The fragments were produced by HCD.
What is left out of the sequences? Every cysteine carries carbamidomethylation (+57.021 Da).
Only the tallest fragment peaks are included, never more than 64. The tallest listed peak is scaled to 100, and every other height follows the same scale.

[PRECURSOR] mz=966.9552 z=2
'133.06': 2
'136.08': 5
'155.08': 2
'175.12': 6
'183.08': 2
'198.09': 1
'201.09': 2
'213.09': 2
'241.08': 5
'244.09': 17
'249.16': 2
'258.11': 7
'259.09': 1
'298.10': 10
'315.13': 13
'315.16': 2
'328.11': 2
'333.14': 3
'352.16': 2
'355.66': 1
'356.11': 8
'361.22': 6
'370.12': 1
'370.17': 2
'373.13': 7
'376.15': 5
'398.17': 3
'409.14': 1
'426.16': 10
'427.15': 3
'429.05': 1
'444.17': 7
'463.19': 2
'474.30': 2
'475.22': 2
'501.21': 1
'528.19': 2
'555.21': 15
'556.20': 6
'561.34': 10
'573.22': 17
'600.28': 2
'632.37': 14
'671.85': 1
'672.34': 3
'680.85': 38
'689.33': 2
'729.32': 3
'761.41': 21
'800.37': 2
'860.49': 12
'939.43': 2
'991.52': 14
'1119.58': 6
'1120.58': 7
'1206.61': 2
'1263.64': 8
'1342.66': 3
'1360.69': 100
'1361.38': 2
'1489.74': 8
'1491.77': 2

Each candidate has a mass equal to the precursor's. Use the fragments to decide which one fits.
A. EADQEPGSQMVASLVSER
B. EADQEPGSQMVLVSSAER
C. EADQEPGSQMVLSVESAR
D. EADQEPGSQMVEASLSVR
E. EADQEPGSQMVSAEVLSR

Option D. Count the b and y ions that match: 13 for A, 13 for B, 13 for C, 17 for D and 14 for E.

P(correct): 99%
Matched peaks:
ion	m/z
y1	175.12
y3	361.22
y4	474.30
y5	561.34
y6	632.37
y7	761.41
y8	860.49
y9	991.52
y10	1119.58
y11	1206.61
y12	1263.64
y13	1360.69
y13^2+	680.85
y14	1489.74
b2	201.09
b4	444.17
b5	573.22
y13-NH3^2+	672.34
b2-H2O	183.08
b3-H2O	298.10
b4-H2O	426.16
b4-NH3	427.15
b5-H2O	555.21
internal-PG	155.08
internal-DQ	244.09
internal-QE	258.11
internal-ADQ	315.13
internal-PGSQ	370.17
internal-DQE	373.13
internal-PGSQMV	600.28
y10 isotope	1120.58